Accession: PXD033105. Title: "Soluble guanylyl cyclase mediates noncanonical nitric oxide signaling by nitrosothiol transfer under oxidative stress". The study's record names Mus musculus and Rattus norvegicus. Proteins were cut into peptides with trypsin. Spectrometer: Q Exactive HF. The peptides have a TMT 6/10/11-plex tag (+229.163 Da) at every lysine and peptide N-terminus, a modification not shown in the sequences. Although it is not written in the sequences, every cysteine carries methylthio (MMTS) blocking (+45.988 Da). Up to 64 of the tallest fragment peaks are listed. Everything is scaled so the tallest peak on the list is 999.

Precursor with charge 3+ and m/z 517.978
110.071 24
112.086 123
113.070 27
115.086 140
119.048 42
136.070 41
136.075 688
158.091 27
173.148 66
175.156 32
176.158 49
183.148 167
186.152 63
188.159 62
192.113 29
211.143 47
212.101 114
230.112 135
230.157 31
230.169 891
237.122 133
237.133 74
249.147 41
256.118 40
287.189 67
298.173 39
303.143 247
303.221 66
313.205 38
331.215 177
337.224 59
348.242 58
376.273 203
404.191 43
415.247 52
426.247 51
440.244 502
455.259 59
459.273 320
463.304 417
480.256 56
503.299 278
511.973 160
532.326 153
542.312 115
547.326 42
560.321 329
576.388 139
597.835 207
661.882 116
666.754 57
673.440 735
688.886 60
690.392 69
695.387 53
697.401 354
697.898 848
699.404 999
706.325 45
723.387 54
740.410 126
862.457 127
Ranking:
1. TQTYRPLSK [0.99]
Mods: only the fixed ones | Calculated monoisotopic mass: 1550.9186 Da | Matched intensity: 56%
Fragment assignments: y1 at 376.273 | y2 at 463.304 | y3 at 576.388 | y4 at 673.440 | y4(2+) at 337.224 | y7(2+) at 547.326 | b1 at 331.215 | b2 at 459.273 | b3 at 560.321 | b4 at 723.387 | b5(2+) at 440.244 | b3-H2O at 542.312 | b5-NH3 at 862.457 | b6-NH3(2+) at 480.256 | a1 at 303.221 | a3 at 532.326 | a4 at 695.387 | prec-H2O(3+) at 511.973 | internal PL-CO at 183.148 | internal PL at 211.143 | internal QT-H2O at 212.101 | internal QT at 230.112 | internal PLS at 298.173 | imm. R-NH3 at 112.086 | imm. Y at 136.075 | cleaved tag at 230.169